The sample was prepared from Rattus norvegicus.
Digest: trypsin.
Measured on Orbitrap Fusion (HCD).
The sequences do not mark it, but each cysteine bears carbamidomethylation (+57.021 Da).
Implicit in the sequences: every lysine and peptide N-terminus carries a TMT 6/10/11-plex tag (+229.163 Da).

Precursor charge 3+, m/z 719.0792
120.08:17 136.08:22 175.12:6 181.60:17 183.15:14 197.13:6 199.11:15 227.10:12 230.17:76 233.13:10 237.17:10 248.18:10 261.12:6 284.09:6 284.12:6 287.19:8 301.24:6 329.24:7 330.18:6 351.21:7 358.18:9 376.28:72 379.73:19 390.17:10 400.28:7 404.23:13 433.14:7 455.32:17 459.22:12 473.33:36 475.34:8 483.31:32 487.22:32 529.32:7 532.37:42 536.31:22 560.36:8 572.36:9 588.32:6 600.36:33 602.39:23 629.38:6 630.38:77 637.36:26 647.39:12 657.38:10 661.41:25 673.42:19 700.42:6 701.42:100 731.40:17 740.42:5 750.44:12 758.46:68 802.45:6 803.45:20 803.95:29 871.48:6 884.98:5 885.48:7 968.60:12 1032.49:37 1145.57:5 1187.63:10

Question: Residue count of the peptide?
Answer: 16 amino acid residues.

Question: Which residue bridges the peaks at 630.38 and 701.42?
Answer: Gap 71.04: alanine (A), residue mass 71.04.

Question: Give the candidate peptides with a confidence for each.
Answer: GPVFAPPYEPLPEGVK
Assignment confidence: very strong

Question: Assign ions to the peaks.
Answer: 120.08 = imm(F); 136.08 = imm(Y); 197.13 = internal PV; 199.11 = internal EP-CO; 227.10 = internal EP; 230.17 = whole tag; 233.13 = internal PY-CO; 261.12 = internal PY; 284.12 = internal PEG; 287.19 = b1; 358.18 = internal PPY; 376.28 = y1; 379.73 = y5(2+); 390.17 = internal PYE; 455.32 = a3; 475.34 = y2; 483.31 = b3; 487.22 = internal PPYE; 532.37 = y3; 602.39 = a4; 630.38 = b4; 661.41 = y4; 673.42 = a5; 701.42 = b5; 758.46 = y5; 968.60 = y7; 1187.63 = b9

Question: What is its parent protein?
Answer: DNA topoisomerase 1 (Top1, Q9WUL0), residues 226 to 241; the same sequence is also encoded elsewhere (other genes: 1).

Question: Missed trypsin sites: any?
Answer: Count: 0.

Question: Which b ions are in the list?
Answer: b1, b3, b4, b5 and b9.

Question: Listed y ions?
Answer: y1, y2, y3, y4, y5 and y7.